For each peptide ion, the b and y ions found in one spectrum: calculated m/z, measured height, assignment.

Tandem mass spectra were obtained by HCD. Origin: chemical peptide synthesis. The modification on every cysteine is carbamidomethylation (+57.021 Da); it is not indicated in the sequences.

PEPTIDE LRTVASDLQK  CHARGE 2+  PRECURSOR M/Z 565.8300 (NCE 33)
147.113 17 y(1)
270.192 3 b(2)
275.171 6 y(2)
371.240 2 b(3)
372.206 4 b(7) 2+
388.255 8 y(3)
470.309 3 b(4)
541.346 6 b(5)
590.314 1 y(5)
628.378 4 b(6)
661.352 2 y(6)
743.405 100 b(7)
760.420 1 y(7)
856.489 24 b(8)
861.468 2 y(8)
984.547 13 b(9)

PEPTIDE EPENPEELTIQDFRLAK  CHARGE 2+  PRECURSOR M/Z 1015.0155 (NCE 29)
147.113 12 y(1)
218.150 5 y(2)
227.103 21 b(2)
331.234 7 y(3)
356.145 30 b(3)
470.188 18 b(4)
487.335 7 y(4)
634.404 56 y(5)
667.377 4 y(11) 2+
696.284 6 b(6)
731.899 4 y(12) 2+
749.430 22 y(6)
780.425 84 y(13) 2+
825.326 8 b(7)
837.446 37 y(14) 2+
877.489 50 y(7)
901.968 13 y(15) 2+
938.410 9 b(8)
941.963 9 b(16) 2+
950.494 50 y(16) 2+
990.573 28 y(8)
1091.621 84 y(9)
1152.542 5 b(10)
1204.705 55 y(10)
1333.747 37 y(11)
1395.627 5 b(12)
1462.790 16 y(12)
1559.843 100 y(13)
1673.886 15 y(14)
1802.928 9 y(15)

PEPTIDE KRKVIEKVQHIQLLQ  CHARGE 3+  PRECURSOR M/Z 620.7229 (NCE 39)
147.076 100 y(1)
260.160 23 y(2)
285.203 6 b(2)
313.229 5 b(5) 2+
377.750 5 b(6) 2+
413.298 4 b(3)
441.798 4 b(7) 2+
512.367 6 b(4)
555.361 5 b(9) 2+
623.891 74 b(10) 2+
625.451 7 b(5)
680.433 47 b(11) 2+
744.462 28 b(12) 2+
754.493 14 b(6)
801.004 11 b(13) 2+
857.546 1 b(14) 2+
882.588 6 b(7)
981.657 4 b(8)
1109.715 7 b(9)
1246.774 2 b(10)